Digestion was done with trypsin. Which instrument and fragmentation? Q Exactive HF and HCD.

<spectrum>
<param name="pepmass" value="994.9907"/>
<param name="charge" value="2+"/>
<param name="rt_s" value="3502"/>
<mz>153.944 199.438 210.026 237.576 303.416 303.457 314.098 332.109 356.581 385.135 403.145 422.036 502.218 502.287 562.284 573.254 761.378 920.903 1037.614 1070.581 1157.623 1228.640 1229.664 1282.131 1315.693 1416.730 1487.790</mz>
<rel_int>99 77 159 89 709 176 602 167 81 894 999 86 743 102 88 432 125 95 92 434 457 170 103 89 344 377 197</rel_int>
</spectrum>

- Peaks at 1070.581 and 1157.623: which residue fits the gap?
  The spacing comes out at 87.042. That corresponds to serine (S), residue mass 87.032.

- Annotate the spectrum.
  [(562.28, "y6"), (761.38, "y8"), (1070.58, "y11"), (1157.62, "y12"), (1228.64, "y13"), (1315.69, "y14"), (1416.73, "y15"), (1487.79, "y16"), (332.11, "b3"), (403.15, "b4"), (502.22, "b5"), (573.25, "b6"), (314.10, "b3-H2O"), (385.14, "b4-H2O")]

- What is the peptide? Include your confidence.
  * [Acetyl]-SDSAVATSASPVIAQAASGEK [0.99]

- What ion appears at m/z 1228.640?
  At m/z 1228.640 the ion is y13, which denotes the last 13 residues (ASPVIAQAASGEK), charge 1+.